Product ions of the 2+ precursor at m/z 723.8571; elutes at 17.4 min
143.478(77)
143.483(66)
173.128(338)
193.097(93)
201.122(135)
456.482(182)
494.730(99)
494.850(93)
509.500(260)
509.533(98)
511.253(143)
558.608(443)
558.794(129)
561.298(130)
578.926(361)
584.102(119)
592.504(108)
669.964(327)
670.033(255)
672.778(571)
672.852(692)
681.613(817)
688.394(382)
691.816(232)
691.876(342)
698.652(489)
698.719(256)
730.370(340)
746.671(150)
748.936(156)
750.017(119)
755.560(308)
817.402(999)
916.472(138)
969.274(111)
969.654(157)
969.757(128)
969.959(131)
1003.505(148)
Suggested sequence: SIENSVSGPSDVQK - highly likely, 90%
Theoretical neutral mass: 1445.6998 Da; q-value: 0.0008; Protein match: Uncharacterized protein (SS50377_16882, V6LFU4); Taxon: Spironucleus salmonicida; Measured neutral mass: 1445.700 Da; Stretches of unproven order: S1-I2, E3-N4, G8-K14
Explained peaks:
817.40 y8
730.37 y7
173.13 a2
1003.51 y10
916.47 y9
201.12 b2

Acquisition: The sample comes from Spironucleus salmonicida. Digested with trypsin. Acquisition was done on Orbitrap Fusion Lumos.